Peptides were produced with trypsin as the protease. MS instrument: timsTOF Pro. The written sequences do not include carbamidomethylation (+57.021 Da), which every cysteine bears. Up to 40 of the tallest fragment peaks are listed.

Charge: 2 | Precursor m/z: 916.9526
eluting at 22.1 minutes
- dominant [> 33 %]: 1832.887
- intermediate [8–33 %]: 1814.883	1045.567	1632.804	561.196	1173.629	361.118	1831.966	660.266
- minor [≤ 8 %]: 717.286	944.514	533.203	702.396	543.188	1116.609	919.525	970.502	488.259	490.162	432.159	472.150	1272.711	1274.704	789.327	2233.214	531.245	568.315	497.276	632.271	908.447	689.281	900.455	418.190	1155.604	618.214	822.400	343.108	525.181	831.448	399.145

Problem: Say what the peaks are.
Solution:
* 343.108 = b3-18
* 361.118 = b3
* 472.150 = b4-18
* 488.259 = y4
* 490.162 = b4
* 533.203 = a5
* 543.188 = b5-18
* 561.196 = b5
* 632.271 = a6
* 660.266 = b6
* 702.396 = y6
* 717.286 = b7
* 831.448 = y7
* 908.447 = prec-17^2
* 944.514 = y8
* 1045.567 = y9
* 1116.609 = y10
* 1155.604 = y11-18
* 1173.629 = y11
* 1272.711 = y12
* 1632.804 = y15
* 1832.887 = prec

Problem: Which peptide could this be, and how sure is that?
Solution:
1. EACEAVGATLETLHFGK (prob. 0.99)

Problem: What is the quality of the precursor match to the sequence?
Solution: From the calculated m/z, 916.9460, an error of +7.2 ppm follows.

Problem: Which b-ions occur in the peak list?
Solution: b3, b4, b5, b6 and b7.

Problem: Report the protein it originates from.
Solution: Mitogen-activated protein kinase kinase kinase 5 (Map3k5, O35099), residues 125 to 141.